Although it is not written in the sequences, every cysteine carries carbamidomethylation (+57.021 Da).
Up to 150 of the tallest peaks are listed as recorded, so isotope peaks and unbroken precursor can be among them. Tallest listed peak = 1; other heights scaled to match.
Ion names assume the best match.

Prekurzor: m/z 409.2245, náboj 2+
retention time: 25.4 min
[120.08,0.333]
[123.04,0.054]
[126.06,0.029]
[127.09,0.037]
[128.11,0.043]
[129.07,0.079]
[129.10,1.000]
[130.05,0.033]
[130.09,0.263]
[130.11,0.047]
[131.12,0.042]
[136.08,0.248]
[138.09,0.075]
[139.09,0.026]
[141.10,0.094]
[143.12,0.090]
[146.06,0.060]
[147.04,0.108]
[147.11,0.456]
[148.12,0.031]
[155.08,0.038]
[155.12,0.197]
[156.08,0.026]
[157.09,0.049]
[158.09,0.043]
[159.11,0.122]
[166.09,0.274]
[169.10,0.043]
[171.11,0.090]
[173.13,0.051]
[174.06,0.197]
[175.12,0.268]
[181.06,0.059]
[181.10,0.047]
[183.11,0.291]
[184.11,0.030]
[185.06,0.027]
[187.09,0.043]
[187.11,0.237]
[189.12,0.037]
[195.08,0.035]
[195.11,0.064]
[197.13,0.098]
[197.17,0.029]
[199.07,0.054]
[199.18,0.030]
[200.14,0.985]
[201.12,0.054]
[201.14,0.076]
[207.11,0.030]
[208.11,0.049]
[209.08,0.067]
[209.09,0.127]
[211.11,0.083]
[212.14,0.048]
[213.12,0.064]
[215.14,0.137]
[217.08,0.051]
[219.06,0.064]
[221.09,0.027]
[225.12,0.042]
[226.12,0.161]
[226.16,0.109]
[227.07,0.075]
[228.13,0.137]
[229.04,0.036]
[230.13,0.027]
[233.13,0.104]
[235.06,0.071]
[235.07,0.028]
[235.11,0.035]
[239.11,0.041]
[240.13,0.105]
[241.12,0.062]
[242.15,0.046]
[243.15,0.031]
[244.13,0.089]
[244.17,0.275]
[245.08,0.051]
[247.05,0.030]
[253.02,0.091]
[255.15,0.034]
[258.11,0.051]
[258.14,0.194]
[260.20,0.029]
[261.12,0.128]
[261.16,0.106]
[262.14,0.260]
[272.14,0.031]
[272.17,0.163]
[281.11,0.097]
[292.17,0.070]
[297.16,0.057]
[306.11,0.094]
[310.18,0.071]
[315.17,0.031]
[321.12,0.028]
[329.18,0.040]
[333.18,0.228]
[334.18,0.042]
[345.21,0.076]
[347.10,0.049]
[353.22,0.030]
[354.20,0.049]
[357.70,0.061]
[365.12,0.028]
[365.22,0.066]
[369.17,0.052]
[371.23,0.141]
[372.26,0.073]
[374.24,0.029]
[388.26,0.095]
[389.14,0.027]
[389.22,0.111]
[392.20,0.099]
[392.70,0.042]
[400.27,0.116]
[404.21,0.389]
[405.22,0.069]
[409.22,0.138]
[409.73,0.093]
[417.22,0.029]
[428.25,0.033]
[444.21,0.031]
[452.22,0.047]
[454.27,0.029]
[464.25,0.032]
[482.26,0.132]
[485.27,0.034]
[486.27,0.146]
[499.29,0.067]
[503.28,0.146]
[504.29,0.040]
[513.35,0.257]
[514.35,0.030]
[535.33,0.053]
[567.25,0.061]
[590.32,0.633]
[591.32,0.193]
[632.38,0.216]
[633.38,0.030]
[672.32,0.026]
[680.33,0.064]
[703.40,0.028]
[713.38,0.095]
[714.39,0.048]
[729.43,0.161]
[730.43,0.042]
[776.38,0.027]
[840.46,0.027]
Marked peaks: y1 +K = 147.11; y2 +D = 262.14; y3 +A = 333.18; y4 +A = 404.21; y5 +V = 503.28; y6 +S = 590.32; y7 +L = 703.40; b2 +NL = 228.13; b3 +S = 315.17; b5 +VA = 485.27; y1-H2O = 129.10; y1-NH3 = 130.09; y2-H2O = 244.13; b2-NH3 = 211.11; b3-H2O = 297.16; a2 = 200.14; internal-VAA = 242.15; internal-AAD = 258.11; internal-SVAA = 329.18; y1-H2O isotope = 130.11; y1 isotope = 148.12; a2 isotope = 201.14; y3 isotope = 334.18; y4 isotope = 405.22; y5 isotope = 504.29; y6 isotope = 591.32
Peptide: NLSVAADK
Certainty: confident, 99%
Could also be: none found
Precursor error: +0.4 ppm
Share of listed intensity explained: 35%
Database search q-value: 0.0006
Species: Homo sapiens
Order not shown by the fragments: none
Apparently also in the isolation window: KEIQPPYKPK, charge 3, m/z 409.91; its peaks: y2 = 244.17; b2 = 258.14; b3 = 371.23; y3 = 372.26; b4 = 499.29; y4 = 535.33; y5 = 632.38; y6 = 729.43

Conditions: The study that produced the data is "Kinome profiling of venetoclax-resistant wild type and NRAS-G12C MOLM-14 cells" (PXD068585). Sample species: Homo sapiens. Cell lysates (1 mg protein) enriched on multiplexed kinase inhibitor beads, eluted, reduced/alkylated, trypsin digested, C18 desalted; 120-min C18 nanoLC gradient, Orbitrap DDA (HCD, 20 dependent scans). The sample: strain: MOLM-14; material: cells; genotype: NRAS G12C; extract: multiplexed kinase inhibitor bead enrichment. The proteins were cleaved with trypsin. Measured on Q Exactive HF (HCD).